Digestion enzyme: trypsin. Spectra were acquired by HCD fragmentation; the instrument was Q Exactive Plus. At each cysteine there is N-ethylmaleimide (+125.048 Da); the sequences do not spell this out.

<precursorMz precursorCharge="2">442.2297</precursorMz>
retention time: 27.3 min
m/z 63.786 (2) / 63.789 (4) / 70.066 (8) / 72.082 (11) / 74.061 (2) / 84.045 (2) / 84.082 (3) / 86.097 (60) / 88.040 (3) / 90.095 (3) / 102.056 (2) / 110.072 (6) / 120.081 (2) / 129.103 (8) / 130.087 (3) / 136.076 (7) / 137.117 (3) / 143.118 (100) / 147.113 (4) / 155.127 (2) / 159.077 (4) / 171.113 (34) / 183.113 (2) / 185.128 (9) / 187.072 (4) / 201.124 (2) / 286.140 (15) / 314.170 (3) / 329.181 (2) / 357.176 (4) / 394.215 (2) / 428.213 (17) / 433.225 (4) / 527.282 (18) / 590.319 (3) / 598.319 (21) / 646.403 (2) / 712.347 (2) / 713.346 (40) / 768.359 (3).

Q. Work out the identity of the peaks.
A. y1 +R[Label:13C(6)15N(4)] 185.13; y2 +E 314.17; y3 +N 428.21; y4 +V 527.28; y5 +A 598.32; y6 +D 713.35; b2 +GL 171.11; b3 +D 286.14; b4 +A 357.18; a2 143.12; a4 329.18; prec-18^2 433.23; int DA-28 159.08; int DA 187.07; Imm-V 72.08; Imm-E-18 84.05; Imm-L/I 86.10; Imm-D 88.04; Imm-E 102.06

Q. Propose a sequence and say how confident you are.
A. GLDAVNER[Label:13C(6)15N(4)]
ID confidence: 99%